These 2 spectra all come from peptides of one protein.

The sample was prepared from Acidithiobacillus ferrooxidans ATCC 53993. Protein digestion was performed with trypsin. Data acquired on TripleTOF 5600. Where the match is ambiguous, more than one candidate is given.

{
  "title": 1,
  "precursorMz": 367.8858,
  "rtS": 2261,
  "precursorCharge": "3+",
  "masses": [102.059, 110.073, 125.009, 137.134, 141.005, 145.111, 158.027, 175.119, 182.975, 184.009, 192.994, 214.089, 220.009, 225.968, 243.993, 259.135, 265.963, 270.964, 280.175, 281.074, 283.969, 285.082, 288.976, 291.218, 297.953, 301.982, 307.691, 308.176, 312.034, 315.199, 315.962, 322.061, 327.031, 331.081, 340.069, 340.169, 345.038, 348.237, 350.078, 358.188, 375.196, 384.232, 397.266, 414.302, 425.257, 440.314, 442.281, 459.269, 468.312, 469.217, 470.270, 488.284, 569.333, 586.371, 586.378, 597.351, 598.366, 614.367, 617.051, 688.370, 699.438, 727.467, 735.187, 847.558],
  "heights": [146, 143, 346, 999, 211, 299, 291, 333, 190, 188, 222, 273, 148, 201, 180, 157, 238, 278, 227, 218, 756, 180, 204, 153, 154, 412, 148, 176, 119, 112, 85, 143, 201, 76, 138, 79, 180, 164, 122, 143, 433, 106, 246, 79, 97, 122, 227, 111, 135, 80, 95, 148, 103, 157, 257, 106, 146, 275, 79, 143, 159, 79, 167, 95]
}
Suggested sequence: [+144.1021]-IRAEIAER
Confidence in the match: very strong
Matched peaks:
- 375.196: y(3)+
- 175.119: y(1)+
- 145.111: cleaved tag
- 614.367: b(4)+
- 586.378: a(4)+
- 397.266: b(2)-NH3+
- 307.691: b(4)++
- 488.284: y(4)+
- 688.370: y(6)+
- 468.312: b(3)-NH3+
- 597.351: b(4)-NH3+
- 470.270: y(4)-H2O+
- 414.302: b(2)+
- 727.467: b(5)+

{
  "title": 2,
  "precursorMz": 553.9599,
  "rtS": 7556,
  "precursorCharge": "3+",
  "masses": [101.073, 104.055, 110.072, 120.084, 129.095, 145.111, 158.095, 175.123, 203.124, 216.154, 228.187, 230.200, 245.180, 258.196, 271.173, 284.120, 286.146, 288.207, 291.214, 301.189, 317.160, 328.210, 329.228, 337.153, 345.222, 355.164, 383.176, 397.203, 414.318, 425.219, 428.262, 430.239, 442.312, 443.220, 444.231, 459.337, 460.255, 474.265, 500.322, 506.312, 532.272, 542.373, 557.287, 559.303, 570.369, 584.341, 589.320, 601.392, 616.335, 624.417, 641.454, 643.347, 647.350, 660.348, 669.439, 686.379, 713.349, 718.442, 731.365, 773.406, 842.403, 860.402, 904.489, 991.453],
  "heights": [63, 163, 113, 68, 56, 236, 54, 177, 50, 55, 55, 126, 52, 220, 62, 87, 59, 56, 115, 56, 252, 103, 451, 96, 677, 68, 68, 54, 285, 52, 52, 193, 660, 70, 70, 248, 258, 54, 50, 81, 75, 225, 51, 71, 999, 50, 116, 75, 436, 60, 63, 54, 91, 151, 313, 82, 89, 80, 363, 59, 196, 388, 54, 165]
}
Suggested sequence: [+144.1021]-IALQVMEDGVDGLR
Confidence in the match: very strong
Matched peaks:
- 570.369: b(4)+
- 345.222: y(3)+
- 442.312: b(3)+
- 329.228: b(2)+
- 616.335: y(6)+
- 860.402: y(8)+
- 731.365: y(7)+
- 669.439: b(5)+
- 414.318: a(3)+
- 460.255: y(4)+
- 542.373: a(4)+
- 258.196: b(1)+
- 842.403: y(8)-H2O+
- 991.453: y(9)+
- 104.055: M immonium
- 230.200: a(1)+
- 713.349: y(7)-H2O+
- 443.220: y(4)-NH3+
- 271.173: y(2)-NH3+
- 288.207: y(2)+
- 158.095: y(1)-NH3+

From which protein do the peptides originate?
4-hydroxy-3-methylbut-2-en-1-yl diphosphate synthase (flavodoxin) (ispG, B5EJF3).

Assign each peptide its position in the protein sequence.
IALQVMEDGVDGLR (93-106), IRAEIAER (352-359).

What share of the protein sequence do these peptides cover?
22 of the 366 residues, or 6%.